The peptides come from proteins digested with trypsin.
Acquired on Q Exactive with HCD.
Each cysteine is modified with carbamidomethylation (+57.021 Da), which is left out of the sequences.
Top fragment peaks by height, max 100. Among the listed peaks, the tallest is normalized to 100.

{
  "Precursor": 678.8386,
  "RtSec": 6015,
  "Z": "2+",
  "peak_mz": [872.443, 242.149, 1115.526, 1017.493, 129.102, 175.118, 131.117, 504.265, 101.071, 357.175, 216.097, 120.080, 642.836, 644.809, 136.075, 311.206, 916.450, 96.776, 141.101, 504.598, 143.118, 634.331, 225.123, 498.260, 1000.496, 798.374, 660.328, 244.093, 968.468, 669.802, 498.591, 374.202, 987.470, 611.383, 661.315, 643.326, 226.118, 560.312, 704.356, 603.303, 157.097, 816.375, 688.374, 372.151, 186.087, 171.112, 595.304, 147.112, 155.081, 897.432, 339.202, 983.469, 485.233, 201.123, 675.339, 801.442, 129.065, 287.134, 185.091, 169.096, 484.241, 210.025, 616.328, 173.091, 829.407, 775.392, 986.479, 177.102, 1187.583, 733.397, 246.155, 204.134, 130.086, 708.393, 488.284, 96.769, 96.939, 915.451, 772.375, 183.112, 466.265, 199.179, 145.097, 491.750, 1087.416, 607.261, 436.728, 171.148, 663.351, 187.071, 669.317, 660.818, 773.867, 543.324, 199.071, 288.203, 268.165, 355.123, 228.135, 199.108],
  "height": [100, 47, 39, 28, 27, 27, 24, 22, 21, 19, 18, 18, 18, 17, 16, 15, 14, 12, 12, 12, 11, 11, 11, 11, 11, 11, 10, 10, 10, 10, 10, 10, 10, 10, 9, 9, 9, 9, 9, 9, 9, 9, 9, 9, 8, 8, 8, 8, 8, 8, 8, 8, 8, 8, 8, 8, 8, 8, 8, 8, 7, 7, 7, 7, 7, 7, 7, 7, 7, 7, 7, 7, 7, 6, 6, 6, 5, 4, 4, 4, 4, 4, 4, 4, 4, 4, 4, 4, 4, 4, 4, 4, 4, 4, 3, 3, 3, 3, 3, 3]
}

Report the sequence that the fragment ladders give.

In neutral form, the 2+ precursor at m/z 678.8386 has a mass of 1355.663 Da.

y ions, from the C-terminus, starting at water plus a proton (19.018):
y1 175.118: +156.100 = R
y2 246.155: +71.037 = A
y4 488.284: +242.129 = a gap that could be E + L/I, or K + N
y5 603.303: +115.019 = D
y6 704.356: +101.053 = T
y7 775.392: +71.036 = A
y8 872.443: +97.051 = P
y9 1000.496: +128.053 = Q
y10 1115.526: +115.030 = D
Delta (MH+ - last y): 241.14 = a gap that could be L/I + Q

b series, reading in from the N-terminus, initial value a proton (1.007):
b2 242.149: +241.142 = a gap that could be L/I + Q
b3 357.175: +115.026 = D
b4 485.233: +128.058 = Q

From these steps alone: <gap 241.142>DQPATD<gap 242.129>AR.

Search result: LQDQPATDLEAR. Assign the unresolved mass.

241.142 Da is LQ, whose residues add up to 241.143.
242.129 Da is LE, whose residues add up to 242.127.
Calculated mass 1355.668 Da; observed 1355.663 Da.

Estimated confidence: near certain
Matched peaks:
175.118  y1 +R
246.155  y2 +A
488.284  y4 +LE
603.303  y5 +D
704.356  y6 +T
775.392  y7 +A
872.443  y8 +P
436.728  y8++
1000.496  y9 +Q
1115.526  y10 +D
242.149  b2 +LQ
357.175  b3 +D
485.233  b4 +Q
983.469  y9-NH3
491.750  y9-H2O++
225.123  b2-NH3
372.151  internal QDQ
101.071  Q immonium